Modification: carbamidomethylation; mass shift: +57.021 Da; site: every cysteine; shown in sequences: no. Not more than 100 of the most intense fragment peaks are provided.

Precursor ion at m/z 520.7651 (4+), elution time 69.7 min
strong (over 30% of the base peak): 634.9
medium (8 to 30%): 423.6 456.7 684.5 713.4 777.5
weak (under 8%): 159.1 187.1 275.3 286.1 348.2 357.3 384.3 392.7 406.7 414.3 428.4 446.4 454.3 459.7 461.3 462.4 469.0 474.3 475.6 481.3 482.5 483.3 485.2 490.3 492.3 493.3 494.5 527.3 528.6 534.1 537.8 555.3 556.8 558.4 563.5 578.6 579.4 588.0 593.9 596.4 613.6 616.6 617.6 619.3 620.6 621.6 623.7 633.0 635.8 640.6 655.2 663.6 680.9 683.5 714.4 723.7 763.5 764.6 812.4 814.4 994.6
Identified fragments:
- y10(2+), 634.9
- y10(3+), 423.6
- y11(2+) +V, 684.5
- y11(3+), 456.7
- y12(2+) +W, 777.5
- b4, 414.3
- b5 +L, 527.3
- b6 +W, 713.4
- b6(2+), 357.3
- b7 +V, 812.4
- b7(2+), 406.7
- b6 isotope, 714.4
Plausible peptides:
1) VADQLWVPDT[Formyl]YFLNDKK	medium, 80%
2) anything else	very low, 20%

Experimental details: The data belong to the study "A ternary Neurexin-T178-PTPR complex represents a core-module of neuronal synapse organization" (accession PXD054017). The study covers Mus musculus and Rattus norvegicus. Sample conditions: material: brain membrane fraction; treatment: affinity purification with anti-GBRA1; method: Orbitrap Elite, CID top10. Proteins were digested with trypsin. Fragment m/z values are accurate only to about 0.5.